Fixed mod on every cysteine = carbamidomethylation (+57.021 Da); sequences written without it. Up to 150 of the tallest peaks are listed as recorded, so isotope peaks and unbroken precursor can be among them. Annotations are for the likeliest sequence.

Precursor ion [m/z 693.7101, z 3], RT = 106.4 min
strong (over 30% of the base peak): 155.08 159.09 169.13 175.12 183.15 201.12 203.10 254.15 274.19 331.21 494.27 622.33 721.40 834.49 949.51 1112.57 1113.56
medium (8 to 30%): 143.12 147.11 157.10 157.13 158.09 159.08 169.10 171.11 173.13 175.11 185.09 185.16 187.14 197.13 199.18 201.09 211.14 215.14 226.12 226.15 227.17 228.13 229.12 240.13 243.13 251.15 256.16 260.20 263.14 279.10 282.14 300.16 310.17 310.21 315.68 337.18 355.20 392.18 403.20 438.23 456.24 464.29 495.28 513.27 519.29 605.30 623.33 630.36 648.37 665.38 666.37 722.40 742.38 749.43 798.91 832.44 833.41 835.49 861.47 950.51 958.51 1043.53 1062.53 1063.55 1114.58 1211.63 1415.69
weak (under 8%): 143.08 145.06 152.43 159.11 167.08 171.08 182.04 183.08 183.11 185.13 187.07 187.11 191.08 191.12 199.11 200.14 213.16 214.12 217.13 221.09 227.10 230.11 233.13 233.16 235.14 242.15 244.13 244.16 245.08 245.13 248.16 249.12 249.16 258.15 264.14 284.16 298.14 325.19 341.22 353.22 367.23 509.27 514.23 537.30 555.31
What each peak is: 175.12 y1 +R, 274.19 y2 +V, 331.21 y3 +G, 494.27 y4 +Y, 622.33 y5 +Q, 721.40 y6 +V, 834.49 y7 +L, 949.51 y8 +D, 1112.57 y9 +Y, 1211.63 y10 +V, 203.10 b2 +TT, 300.16 b3 +P, 666.37 b7, 158.09 y1-NH3, 605.30 y5-NH3, 185.09 b2-H2O, 282.14 b3-H2O, 648.37 b7-H2O, 175.11 a2, 240.13 internal GVT-H2O, 254.15 internal PGV, 258.15 internal GVT, 341.22 internal LVQ, 355.20 internal PGVT, 367.23 internal LPGV, 392.18 internal YDL, 456.24 internal DLVQ, 464.29 internal PLPGV, 495.28 y4 13C, 623.33 y5 13C, 722.40 y6 13C, 835.49 y7 13C, 950.51 y8 13C
Suggested sequence: TTPLPGVTTVYDLVQYGVR
How sure: 99%
Modifications: none
Formula: C95H151N23O29
Error: +1.8 ppm
Backbone bonds with an ion: 13 of 18
Source protein: AMP-dependent synthetase/ligase domain-containing protein (PANT1444_LOCUS4085, A0A7S0HFZ1)
Taxon: Phaeocystis antarctica
Precursor neutral mass: 2078.108 Da
Stretches of unproven order: L4-V7

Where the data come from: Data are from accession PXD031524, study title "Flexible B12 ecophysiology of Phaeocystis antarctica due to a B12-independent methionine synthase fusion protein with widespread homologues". Source species: Phaeocystis antarctica. The study examines how the Antarctic haptophyte Phaeocystis antarctica responds to a matrix of iron and vitamin B12 conditions, testing whether it requires B12. Cultures were analysed by label-free shotgun proteomics with proteogenomics, which detected a B12-independent methionine synthase fusion protein (MetE-fusion). Proteolysis was carried out with trypsin. For these measurements the instrument was Q Exactive.